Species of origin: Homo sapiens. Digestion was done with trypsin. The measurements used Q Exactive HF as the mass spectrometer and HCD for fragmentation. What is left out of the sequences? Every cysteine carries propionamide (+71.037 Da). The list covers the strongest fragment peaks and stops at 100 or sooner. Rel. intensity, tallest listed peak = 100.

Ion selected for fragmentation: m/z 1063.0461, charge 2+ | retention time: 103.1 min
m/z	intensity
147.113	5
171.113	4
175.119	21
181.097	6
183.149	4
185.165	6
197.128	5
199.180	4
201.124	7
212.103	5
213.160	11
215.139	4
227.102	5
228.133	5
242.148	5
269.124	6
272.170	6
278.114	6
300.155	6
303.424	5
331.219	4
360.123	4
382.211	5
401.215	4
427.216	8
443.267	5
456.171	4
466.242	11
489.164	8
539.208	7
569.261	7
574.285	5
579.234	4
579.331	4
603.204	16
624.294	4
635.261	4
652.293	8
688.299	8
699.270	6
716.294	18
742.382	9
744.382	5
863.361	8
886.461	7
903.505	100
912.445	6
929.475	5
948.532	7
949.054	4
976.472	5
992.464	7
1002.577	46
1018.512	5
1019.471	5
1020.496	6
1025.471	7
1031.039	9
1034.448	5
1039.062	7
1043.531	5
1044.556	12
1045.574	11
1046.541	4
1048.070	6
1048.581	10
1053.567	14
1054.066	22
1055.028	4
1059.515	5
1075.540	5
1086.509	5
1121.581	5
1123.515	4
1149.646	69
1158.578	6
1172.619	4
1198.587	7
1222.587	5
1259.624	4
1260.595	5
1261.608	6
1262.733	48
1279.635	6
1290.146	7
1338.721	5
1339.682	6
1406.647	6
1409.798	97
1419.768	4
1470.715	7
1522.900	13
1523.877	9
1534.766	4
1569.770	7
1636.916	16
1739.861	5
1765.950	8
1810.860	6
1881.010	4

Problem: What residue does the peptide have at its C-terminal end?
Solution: Residue: arginine (R).

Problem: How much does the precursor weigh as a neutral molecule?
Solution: The expression (m/z − 1.00728) × 2 evaluates to 2124.078 Da.

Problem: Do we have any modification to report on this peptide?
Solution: Yes, specifically oxidation on M1.

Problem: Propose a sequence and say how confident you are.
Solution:
#1 M[Oxidation]PDENIFLFVPNLIGYAR - 99%

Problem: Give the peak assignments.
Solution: internal IG = 171.113 | y1 = 175.119 | b2-64 = 181.097 | internal VP = 197.128 | internal PN = 212.103 | internal NI = 228.133 | b3 = 360.123 | internal PDEN = 456.171 | y4 = 466.242 | b4 = 489.164 | b5-64 = 539.208 | internal PDENI = 569.261 | y5 = 579.331 | b5 = 603.204 | b6-64 = 652.293 | a6 = 688.299 | b6-17 = 699.270 | b6 = 716.294 | b7 = 863.361 | y8 = 903.505 | b8-64 = 912.445 | y9 = 1002.577 | b9-64 = 1059.515 | b9 = 1123.515 | y10 = 1149.646 | b10-64 = 1158.578 | b10 = 1222.587 | y11 = 1262.733 | y12 = 1409.798 | y13 = 1522.900 | y14 = 1636.916 | y15 = 1765.950 | y16 = 1881.010

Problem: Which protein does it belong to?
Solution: CDP-diacylglycerol--inositol 3-phosphatidyltransferase (CDIPT, O14735), residues 1 to 18.

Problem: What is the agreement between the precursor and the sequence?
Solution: The expected m/z is 1063.0430, making the error +2.9 ppm.